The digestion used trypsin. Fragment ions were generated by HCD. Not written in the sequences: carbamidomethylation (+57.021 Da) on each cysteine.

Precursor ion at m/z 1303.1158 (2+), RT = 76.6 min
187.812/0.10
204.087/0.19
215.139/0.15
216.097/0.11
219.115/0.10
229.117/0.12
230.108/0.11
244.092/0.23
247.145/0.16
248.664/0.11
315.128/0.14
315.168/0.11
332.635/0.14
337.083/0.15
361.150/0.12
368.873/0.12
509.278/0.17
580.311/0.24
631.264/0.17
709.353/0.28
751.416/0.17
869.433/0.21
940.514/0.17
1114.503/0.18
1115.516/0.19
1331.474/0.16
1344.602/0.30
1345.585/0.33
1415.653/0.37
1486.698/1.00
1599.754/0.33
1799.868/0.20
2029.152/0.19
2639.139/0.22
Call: VFANEMNSLIAATEQNYEATNFK
Confidence in the match: 0.90
Modifications: none
Chemical formula: C114H173N29O39S
Calculated monoisotopic mass: 2604.2166 Da
Backbone bonds with an ion: 10 of 22
Precursor neutral mass: 2604.217 Da
Order not fixed by the main ion series: V1-F2, A3-N7, S8-L9, T13-E14, Q15-Y17, T20-K23
Ion assignments:
mz,ion
216.097,internal TN
219.115,internal FA
244.092,internal NE
247.145,b2
315.168,internal NSL
509.278,y4
580.311,y5
709.353,y6
1114.503,y9
1115.516,y9 isotope
1344.602,y11
1415.653,y12
1486.698,y13
1599.754,y14
1799.868,y16